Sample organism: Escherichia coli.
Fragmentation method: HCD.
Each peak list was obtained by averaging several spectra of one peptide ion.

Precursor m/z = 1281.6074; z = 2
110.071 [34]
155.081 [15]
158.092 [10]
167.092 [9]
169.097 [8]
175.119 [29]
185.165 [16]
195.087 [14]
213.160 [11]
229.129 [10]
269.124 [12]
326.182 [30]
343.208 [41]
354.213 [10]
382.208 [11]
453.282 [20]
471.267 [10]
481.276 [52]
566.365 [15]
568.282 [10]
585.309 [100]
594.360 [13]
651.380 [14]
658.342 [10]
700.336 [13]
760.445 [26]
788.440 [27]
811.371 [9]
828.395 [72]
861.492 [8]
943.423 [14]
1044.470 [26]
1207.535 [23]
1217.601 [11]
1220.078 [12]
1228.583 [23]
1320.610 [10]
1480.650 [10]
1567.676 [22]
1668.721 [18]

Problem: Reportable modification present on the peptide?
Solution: Yes, the following: trimethylation on A3, oxidation on M4 and carbamidomethylation on C12.

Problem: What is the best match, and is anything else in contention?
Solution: LVA(me3)M(ox)GGIGHTSC(cam)LYTDQDNQPAR, confident

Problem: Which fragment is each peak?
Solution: 110.071 -> H immonium; 158.092 -> y1-NH3; 167.092 -> internal-GH-CO; 169.097 -> internal-PA; 175.119 -> y1; 185.165 -> a2; 195.087 -> internal-GH; 213.160 -> b2; 229.129 -> y2-NH3; 326.182 -> y3-NH3; 343.208 -> y3; 471.267 -> y4; 568.282 -> y5-NH3; 585.309 -> y5; 700.336 -> y6; 811.371 -> y7-NH3; 828.395 -> y7; 943.423 -> y8; 1044.470 -> y9; 1207.535 -> y10; 1320.610 -> y11; 1480.650 -> y12; 1567.676 -> y13; 1668.721 -> y14

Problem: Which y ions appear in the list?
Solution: y1, y3, y4, y5, y6, y7, y8, y9, y10, y11, y12, y13 and y14.

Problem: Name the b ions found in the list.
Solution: b2.

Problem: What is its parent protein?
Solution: Bifunctional aldehyde-alcohol dehydrogenase AdhE (adhE, P0A9Q7), residues 359 to 381.